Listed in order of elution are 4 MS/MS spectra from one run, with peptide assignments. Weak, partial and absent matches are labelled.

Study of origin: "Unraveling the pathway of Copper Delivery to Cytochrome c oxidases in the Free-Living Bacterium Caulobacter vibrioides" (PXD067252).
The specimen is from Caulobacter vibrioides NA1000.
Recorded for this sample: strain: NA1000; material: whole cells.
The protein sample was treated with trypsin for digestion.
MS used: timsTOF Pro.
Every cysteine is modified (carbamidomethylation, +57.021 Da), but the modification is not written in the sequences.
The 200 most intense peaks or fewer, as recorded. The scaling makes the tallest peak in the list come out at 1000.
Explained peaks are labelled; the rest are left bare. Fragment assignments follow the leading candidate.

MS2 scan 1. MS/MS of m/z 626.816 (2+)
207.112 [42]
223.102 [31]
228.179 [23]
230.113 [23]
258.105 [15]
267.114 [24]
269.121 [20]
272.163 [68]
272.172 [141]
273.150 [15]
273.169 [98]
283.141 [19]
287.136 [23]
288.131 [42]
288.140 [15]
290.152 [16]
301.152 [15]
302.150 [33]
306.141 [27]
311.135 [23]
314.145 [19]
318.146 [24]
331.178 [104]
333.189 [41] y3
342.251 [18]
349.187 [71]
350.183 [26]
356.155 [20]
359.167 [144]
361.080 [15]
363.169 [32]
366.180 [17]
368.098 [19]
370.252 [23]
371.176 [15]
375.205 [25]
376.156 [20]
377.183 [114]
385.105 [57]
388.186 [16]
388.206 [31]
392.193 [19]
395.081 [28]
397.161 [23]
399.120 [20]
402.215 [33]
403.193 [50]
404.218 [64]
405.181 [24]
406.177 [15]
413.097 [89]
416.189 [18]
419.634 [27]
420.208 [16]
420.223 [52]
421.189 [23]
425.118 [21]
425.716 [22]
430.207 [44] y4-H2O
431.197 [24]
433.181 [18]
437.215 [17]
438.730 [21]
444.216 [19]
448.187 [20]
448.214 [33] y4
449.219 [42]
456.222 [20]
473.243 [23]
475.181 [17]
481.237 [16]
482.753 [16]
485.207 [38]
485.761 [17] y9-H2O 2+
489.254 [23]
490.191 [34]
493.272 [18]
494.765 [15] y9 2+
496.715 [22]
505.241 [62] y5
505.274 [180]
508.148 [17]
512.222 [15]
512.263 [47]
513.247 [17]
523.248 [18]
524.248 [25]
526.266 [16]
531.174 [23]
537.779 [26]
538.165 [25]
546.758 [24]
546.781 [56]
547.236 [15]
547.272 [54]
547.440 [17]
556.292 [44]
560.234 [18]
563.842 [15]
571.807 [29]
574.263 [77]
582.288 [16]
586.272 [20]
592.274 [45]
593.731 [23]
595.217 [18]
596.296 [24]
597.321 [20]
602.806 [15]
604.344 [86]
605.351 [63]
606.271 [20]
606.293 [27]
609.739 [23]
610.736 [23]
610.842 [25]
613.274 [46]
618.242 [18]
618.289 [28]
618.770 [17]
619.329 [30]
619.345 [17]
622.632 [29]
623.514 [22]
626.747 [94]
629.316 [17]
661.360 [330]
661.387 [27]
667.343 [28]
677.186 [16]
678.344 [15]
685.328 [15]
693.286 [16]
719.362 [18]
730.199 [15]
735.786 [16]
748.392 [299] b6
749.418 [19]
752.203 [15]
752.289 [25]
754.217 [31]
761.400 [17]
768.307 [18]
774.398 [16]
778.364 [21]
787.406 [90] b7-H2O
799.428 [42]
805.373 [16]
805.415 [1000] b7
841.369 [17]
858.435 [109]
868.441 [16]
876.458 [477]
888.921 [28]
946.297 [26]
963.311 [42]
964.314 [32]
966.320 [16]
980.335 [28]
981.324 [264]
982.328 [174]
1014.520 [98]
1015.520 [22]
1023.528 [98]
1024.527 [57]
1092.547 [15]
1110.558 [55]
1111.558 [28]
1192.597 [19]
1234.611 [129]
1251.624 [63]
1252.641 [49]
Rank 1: TYVERVGDASR
Reliability: possible
Precursor neutral mass: 1251.617 Da

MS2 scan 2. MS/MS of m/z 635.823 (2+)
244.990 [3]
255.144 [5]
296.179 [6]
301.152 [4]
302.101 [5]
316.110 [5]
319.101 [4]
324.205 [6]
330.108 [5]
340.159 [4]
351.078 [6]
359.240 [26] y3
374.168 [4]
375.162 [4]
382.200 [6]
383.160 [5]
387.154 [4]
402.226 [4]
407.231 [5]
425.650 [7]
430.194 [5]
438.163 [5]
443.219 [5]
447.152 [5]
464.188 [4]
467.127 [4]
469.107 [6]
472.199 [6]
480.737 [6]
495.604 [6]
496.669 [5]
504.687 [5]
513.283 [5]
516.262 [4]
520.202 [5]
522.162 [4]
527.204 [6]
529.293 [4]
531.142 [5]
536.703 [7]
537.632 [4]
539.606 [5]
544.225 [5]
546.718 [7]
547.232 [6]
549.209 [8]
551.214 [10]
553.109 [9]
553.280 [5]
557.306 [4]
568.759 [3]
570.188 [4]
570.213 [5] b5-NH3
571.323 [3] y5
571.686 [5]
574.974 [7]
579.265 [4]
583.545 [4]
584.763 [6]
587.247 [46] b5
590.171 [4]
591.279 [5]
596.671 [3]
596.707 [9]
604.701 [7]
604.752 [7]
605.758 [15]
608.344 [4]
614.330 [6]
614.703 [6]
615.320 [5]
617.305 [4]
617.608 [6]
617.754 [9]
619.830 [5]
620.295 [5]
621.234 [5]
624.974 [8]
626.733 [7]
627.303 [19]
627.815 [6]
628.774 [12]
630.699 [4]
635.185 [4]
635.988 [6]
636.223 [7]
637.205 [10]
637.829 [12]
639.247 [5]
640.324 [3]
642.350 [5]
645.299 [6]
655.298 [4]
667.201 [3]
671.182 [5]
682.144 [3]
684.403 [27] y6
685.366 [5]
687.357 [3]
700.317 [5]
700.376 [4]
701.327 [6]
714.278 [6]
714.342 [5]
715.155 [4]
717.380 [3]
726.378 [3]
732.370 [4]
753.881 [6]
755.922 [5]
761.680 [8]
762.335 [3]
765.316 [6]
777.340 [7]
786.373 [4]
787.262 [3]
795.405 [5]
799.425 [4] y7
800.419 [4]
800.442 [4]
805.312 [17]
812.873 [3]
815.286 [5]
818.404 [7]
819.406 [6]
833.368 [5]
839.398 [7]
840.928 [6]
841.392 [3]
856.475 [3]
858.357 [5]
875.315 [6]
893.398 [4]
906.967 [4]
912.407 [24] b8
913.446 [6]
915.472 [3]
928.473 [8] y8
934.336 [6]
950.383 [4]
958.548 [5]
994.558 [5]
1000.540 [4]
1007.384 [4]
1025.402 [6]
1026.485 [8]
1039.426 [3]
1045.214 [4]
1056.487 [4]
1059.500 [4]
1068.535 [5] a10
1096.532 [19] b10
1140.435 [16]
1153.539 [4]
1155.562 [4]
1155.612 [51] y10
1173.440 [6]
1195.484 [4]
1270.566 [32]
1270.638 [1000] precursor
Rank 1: DRAEDIPDLAR
Reliability: probable
PTMs: none | Molecular formula: C52H87N17O20 | Share of listed intensity explained: 59% | Bonds covered: 7 of 10 | Precursor neutral mass: 1269.631 Da

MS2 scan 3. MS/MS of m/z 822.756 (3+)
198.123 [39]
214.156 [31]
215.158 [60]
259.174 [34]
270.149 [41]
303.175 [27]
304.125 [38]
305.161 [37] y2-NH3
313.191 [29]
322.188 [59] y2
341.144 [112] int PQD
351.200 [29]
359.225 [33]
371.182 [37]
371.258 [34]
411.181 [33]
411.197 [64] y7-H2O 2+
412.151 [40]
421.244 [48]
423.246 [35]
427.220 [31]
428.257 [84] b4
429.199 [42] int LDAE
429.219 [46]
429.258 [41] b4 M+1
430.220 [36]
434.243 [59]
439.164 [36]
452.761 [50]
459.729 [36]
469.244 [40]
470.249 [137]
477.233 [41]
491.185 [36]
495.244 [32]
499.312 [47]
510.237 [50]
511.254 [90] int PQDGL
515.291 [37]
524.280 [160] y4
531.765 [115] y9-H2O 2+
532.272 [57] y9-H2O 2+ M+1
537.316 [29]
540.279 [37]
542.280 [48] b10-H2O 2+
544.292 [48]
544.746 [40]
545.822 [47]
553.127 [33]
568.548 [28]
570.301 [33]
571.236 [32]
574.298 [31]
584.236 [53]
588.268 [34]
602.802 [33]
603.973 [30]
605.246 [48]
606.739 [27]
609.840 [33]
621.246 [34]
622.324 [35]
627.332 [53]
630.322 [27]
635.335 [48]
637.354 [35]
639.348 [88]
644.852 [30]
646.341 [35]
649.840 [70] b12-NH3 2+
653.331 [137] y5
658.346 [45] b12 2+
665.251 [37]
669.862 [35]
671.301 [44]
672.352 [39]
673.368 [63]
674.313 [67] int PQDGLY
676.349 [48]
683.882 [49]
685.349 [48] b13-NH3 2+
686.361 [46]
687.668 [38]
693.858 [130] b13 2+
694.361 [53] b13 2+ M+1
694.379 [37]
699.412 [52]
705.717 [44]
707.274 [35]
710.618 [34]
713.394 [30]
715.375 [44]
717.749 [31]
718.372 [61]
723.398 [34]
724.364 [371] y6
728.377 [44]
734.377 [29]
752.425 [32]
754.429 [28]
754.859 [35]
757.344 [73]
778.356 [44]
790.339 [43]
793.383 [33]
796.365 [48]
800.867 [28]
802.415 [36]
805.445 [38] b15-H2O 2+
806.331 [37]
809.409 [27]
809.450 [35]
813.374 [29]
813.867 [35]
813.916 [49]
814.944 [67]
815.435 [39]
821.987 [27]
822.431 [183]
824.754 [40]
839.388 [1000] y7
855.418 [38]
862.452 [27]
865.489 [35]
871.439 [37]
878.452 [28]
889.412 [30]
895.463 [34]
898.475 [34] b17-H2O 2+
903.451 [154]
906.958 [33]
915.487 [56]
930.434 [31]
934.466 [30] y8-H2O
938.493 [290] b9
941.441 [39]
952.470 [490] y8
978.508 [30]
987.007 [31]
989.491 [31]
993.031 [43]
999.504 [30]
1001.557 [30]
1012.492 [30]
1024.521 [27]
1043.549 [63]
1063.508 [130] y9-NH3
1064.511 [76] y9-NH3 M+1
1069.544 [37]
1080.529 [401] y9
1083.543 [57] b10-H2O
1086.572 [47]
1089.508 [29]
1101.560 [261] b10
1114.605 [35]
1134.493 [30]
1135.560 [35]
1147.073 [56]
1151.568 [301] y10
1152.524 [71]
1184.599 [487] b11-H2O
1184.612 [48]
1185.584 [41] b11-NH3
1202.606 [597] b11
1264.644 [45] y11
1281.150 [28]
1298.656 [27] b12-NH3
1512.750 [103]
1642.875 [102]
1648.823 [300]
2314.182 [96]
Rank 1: DALKPQDGLYTLAQLDAETTFR
Reliability: confident
PTMs: none | Molecular formula: C109H172N28O37 | Share of listed intensity explained: 50% | Bonds covered: 12 of 21 | Precursor neutral mass: 2465.246 Da

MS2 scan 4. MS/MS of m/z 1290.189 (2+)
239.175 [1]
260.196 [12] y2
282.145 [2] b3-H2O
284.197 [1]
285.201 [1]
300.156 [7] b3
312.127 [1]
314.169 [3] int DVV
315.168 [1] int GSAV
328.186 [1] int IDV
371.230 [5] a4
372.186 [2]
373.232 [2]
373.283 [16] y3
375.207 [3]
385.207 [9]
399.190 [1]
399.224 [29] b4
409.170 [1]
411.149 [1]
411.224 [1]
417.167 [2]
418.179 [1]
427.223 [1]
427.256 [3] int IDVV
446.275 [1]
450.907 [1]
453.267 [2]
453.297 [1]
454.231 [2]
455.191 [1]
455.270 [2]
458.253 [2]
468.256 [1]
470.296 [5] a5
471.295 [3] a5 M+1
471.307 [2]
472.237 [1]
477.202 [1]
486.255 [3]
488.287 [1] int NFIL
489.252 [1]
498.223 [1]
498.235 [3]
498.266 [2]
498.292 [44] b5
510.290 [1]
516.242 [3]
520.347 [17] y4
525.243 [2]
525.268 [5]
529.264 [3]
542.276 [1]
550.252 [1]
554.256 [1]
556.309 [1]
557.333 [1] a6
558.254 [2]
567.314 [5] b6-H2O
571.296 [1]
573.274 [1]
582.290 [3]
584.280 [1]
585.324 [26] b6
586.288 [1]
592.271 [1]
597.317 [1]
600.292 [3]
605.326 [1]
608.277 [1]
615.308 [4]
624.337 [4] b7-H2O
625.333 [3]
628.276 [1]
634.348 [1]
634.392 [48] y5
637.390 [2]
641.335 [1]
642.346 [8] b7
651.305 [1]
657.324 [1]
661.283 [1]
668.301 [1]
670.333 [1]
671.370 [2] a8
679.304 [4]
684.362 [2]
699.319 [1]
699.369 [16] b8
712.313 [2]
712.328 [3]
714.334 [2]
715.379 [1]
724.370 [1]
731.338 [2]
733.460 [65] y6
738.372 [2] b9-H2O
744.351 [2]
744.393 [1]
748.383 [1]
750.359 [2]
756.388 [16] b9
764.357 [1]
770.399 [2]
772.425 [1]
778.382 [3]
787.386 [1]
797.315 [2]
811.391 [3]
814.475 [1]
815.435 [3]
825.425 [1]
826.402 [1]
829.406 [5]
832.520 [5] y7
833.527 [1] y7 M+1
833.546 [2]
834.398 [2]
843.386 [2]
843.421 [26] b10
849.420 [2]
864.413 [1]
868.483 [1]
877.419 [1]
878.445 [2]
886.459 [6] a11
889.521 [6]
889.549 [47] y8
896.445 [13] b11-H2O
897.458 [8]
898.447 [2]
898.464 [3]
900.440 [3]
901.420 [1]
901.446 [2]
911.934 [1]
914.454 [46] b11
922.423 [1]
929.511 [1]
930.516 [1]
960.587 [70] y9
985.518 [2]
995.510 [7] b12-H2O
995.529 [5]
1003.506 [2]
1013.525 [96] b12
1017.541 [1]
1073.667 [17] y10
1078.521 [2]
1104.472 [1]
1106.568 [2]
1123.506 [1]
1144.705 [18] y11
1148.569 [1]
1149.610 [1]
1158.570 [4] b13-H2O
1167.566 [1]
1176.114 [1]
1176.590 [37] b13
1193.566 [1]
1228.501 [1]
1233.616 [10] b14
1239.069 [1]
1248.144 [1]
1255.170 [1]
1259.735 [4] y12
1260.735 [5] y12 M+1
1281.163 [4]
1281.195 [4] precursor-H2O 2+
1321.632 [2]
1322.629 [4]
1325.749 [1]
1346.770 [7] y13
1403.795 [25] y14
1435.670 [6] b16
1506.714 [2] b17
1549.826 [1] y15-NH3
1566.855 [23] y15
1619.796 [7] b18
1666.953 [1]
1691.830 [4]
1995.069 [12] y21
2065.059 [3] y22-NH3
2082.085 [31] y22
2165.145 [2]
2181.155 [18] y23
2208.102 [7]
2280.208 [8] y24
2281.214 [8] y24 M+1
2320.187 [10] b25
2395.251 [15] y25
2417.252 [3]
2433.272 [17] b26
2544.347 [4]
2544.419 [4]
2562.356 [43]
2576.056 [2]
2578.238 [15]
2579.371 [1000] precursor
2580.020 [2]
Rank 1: AIDVVSGGGSAVYGSDAIAGVVNFILK
Reliability: confident
PTMs: none | Molecular formula: C116H187N29O37 | Share of listed intensity explained: 86% | Bonds covered: 25 of 26 | Precursor neutral mass: 2578.363 Da